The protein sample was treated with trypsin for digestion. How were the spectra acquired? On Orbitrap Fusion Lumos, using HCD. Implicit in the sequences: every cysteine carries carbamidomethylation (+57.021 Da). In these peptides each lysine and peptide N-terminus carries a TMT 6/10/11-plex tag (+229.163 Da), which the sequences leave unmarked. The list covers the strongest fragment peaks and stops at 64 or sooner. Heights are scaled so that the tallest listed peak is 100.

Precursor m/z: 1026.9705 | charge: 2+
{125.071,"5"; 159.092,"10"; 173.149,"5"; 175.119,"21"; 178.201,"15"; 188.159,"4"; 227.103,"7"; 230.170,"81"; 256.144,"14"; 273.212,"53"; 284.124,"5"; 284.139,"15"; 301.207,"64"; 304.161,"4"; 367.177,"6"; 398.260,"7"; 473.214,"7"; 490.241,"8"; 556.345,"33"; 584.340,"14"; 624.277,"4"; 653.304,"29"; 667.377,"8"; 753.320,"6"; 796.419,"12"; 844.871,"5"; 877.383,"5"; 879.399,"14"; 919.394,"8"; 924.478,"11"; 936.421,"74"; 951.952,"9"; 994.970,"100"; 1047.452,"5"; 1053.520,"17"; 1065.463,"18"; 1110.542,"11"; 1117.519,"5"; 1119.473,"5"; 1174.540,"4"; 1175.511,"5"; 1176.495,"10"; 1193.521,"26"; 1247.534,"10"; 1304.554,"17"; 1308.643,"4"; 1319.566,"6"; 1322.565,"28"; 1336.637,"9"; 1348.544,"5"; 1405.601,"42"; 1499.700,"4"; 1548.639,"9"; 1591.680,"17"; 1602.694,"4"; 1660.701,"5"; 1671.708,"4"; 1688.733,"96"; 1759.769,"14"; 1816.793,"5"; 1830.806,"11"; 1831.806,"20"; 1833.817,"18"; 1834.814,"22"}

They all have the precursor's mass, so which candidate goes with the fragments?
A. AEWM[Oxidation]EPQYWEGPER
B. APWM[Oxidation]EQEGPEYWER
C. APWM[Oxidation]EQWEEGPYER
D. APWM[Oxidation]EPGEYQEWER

B, peptide APWM[Oxidation]EQEGPEYWER. b and y ion matches: 5 for A, 14 for B, 10 for C and 8 for D.

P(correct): 0.99
Marked peaks: 159.092 = imm W | 175.119 = y1 | 227.103 = int PE | 230.170 = intact tag | 256.144 = int PW-CO | 273.212 = a1 | 284.124 = int EGP | 284.139 = int PW | 301.207 = b1 | 304.161 = y2 | 398.260 = b2 | 473.214 = y3-NH3 | 490.241 = y3 | 556.345 = a3 | 584.340 = b3 | 653.304 = y4 | 667.377 = b4-CH4SO | 796.419 = b5-CH4SO | 879.399 = y6 | 919.394 = y7-NH3 | 924.478 = b6-CH4SO | 936.421 = y7 | 994.970 = precursor-CH4SO^2 | 1047.452 = y8-H2O | 1053.520 = b7-CH4SO | 1065.463 = y8 | 1110.542 = b8-CH4SO | 1117.519 = b7 | 1174.540 = b8 | 1175.511 = y9-H2O | 1176.495 = y9-NH3 | 1193.521 = y9 | 1304.554 = y10-H2O | 1322.565 = y10 | 1336.637 = b10-CH4SO | 1405.601 = y11-CH4SO | 1499.700 = b11-CH4SO | 1591.680 = y12-CH4SO | 1688.733 = y13-CH4SO